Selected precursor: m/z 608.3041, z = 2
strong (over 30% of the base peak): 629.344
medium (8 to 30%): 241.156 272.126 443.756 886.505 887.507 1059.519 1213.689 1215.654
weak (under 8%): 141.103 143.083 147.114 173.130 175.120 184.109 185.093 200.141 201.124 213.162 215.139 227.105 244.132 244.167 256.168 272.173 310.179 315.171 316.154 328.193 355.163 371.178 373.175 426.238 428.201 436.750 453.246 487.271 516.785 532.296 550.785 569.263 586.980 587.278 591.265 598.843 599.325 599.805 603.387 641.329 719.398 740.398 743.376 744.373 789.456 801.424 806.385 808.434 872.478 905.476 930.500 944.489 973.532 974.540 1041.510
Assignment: [Carbamidomethyl]-VDTVDPPYPR
Confidence: 85%
Formula: C54H82N14O18
Calculated mass: 1214.5932 Da
Precursor mass error: +0.4 ppm
Intensity explained: 45%
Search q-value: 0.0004
Protein: Vitronectin (VTN, P04004)
Residues the ladder does not order: P7-Y8
Peaks accounted for:
y1 175.120
y2 272.173
y4 532.296
y5 629.344
y6 744.373
y8 944.489
y9 1059.519
b2 272.126
b3 373.175
y9-H2O 1041.510
b3-H2O 355.163
b5-H2O 569.263
a2 244.132
int TV-CO 173.130
int TV 201.124
int DTV 316.154

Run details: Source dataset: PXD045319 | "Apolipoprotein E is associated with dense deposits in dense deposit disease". Sample origin: Homo sapiens. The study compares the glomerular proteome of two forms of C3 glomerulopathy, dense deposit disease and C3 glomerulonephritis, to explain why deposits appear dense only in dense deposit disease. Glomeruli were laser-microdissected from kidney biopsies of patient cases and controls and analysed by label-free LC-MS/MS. The sample: material: laser-microdissected glomeruli (FFPE kidney biopsy); clinical group: dense deposit disease. For digestion, trypsin was used.